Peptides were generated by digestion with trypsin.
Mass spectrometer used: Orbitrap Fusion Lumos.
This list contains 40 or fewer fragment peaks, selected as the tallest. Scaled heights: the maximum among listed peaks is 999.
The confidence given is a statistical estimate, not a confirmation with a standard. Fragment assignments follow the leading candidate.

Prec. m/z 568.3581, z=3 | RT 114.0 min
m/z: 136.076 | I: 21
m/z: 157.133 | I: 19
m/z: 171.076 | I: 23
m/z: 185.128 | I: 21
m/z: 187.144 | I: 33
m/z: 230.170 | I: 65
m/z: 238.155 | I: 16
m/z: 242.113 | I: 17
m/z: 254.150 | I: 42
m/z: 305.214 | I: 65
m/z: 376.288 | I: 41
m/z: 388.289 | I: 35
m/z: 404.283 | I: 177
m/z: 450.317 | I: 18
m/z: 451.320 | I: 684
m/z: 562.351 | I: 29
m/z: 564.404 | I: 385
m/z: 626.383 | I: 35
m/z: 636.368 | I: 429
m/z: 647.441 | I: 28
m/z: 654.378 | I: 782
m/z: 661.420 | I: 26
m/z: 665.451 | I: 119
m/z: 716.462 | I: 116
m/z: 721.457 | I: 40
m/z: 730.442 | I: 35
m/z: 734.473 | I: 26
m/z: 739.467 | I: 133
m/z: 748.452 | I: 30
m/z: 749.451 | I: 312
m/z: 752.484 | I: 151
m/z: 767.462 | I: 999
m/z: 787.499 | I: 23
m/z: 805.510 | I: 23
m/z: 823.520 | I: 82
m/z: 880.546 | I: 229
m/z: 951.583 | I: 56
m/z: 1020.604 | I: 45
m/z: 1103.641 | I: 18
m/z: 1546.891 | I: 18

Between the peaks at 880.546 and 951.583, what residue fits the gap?
Here the gap is 71.037, a match for alanine (A) with its residue mass of 71.037.

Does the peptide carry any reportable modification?
Yes, the peptide bears a TMTpro tag on the N-terminus and a TMTpro tag on K10.

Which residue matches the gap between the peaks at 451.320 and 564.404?
The gap is 113.084, which matches leucine or isoleucine (L/I), residue mass 113.084.

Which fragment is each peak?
{"Y immonium": 136.076, "internal-LA-28": 157.133, "internal-LA": 185.128, "tag ion": 305.214, "a1": 376.288, "b1": 404.283, "y1": 451.320, "precursor-18(3+)": 562.351, "y2": 564.404, "a3": 626.383, "b3-18": 636.368, "y3-18": 647.441, "b3": 654.378, "y3": 665.451, "y4-18": 734.473, "a4": 739.467, "b4-18": 749.451, "y4": 752.484, "b4": 767.462, "y5-18": 805.510, "y5": 823.520, "b5": 880.546, "b6": 951.583, "b7-18": 1020.604}

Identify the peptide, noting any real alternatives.
#1 (+304.21)-VYSILASTLK(+304.21) - high

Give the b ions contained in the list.
b1, b3, b4, b5 and b6.

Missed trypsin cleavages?
None were missed.

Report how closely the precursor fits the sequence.
Theoretical m/z = 568.3581, thus error = -0.1 ppm.